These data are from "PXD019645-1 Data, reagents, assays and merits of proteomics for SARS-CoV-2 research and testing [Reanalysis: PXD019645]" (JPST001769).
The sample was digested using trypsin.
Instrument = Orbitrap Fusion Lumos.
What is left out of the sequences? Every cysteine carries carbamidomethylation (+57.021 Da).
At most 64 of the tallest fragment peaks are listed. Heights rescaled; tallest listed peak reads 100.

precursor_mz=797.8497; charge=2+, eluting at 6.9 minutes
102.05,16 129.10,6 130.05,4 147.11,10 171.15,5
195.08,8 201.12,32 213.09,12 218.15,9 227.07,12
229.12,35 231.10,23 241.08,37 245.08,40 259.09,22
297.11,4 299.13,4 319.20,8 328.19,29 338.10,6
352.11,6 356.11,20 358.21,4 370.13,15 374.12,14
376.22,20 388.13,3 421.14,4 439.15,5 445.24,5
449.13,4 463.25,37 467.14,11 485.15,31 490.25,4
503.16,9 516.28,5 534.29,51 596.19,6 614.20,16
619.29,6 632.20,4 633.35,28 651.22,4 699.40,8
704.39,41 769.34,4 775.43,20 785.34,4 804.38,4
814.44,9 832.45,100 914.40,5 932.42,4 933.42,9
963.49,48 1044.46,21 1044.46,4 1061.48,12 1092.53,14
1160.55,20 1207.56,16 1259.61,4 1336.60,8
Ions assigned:
  102.05 a1
  129.10 y1-H2O
  147.11 y1
  201.12 y2-NH3
  218.15 y2
  227.07 internal ED-H2O
  231.10 a2
  241.08 b2-H2O
  245.08 internal ED
  259.09 b2
  319.20 y3
  356.11 internal EED-H2O
  358.21 y4-H2O
  370.13 b3-H2O
  374.12 internal EED
  376.22 y4
  388.13 b3
  445.24 y5-H2O
  463.25 y5
  485.15 b4-H2O
  503.16 b4
  516.28 y6-H2O
  534.29 y6
  614.20 b5-H2O
  632.20 b5
  633.35 y7
  704.39 y8
  775.43 y9
  814.44 y10-H2O
  832.45 y10
  963.49 y11
  1092.53 y12
  1207.56 y13
  1336.60 y14
Best candidate: EEEDEMGAAVASGTAK
Assignment confidence: 0.99
Modifications: none; Calculated monoisotopic mass: 1593.6828 Da; Intensity explained: 74%; Cleavages seen: 14 of 15; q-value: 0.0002; Observed mass: 1593.685 Da; Residues whose order the peaks leave open: none